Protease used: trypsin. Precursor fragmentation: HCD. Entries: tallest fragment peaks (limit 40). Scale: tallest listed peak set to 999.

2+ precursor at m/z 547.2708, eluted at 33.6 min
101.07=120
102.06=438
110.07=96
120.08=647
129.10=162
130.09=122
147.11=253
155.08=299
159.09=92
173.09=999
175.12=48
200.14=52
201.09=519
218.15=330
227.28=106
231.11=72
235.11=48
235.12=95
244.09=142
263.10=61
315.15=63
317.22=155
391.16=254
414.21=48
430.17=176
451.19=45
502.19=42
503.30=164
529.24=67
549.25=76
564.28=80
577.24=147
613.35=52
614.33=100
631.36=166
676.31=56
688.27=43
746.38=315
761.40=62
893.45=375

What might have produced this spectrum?
AEFDQWVAK
ID confidence: near certain, 99%

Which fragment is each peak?
mz,ion
101.07,imm Q
102.06,imm E
120.08,imm F
129.10,y(1)-H2O
130.09,y(1)-NH3
147.11,y(1)
159.09,imm W
173.09,a(2)
200.14,y(2)-H2O
201.09,b(2)
218.15,y(2)
235.11,internal FD-CO
244.09,internal DQ
263.10,internal FD
315.15,internal QW
317.22,y(3)
391.16,internal FDQ
414.21,internal QWV
430.17,internal DQW
503.30,y(4)
529.24,internal DQWV
577.24,internal FDQW
614.33,y(5)-NH3
631.36,y(5)
746.38,y(6)
893.45,y(7)